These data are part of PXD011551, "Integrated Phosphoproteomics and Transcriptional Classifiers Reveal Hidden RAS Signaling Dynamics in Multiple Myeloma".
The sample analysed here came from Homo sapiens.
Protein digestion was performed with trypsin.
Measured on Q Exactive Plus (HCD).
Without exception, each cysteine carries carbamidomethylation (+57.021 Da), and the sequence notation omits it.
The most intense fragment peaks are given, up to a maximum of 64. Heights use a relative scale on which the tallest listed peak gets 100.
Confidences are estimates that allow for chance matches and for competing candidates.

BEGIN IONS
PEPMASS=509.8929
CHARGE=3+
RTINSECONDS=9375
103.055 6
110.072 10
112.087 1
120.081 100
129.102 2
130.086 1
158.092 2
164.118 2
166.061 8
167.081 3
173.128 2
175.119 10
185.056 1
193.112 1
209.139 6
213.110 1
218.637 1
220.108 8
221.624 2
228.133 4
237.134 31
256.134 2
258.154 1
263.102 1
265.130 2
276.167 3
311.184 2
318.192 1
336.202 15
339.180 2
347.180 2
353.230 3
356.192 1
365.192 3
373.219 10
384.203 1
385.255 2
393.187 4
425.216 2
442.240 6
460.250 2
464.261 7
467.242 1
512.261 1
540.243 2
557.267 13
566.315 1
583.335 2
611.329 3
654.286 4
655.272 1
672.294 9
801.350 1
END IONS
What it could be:
1. VHVQFFDDS[Phospho]PTR [high, 99%]
Molecular formula: C65H95N18O23P
Calculated mass: 1526.6555 Da
Backbone bonds with an ion: 7 of 11
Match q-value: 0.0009
From protein: DNA mismatch repair protein Msh6 (MSH6, P52701)
Location: 129-140
Organism: Homo sapiens
Precursor neutral mass: 1526.657 Da
Fragment matches: 110.072: imm(H), 112.087: imm(R-NH3), 120.081: imm(F), 158.092: y1-NH3+, 175.119: y1+, 209.139: a2+, 221.624: y4-H3PO4++, 228.133: internal VQ, 237.134: b2+, 258.154: y2-H2O+, 263.102: internal FD, 276.167: y2+, 318.192: b3-H2O+, 336.202: b3+, 356.192: y3-NH3+, 365.192: internal HVQ, 373.219: y3+, 442.240: y4-H3PO4+, 464.261: b4+, 512.261: internal HVQF, 557.267: y5-H3PO4+, 583.335: a5+, 611.329: b5+, 672.294: y6-H3PO4+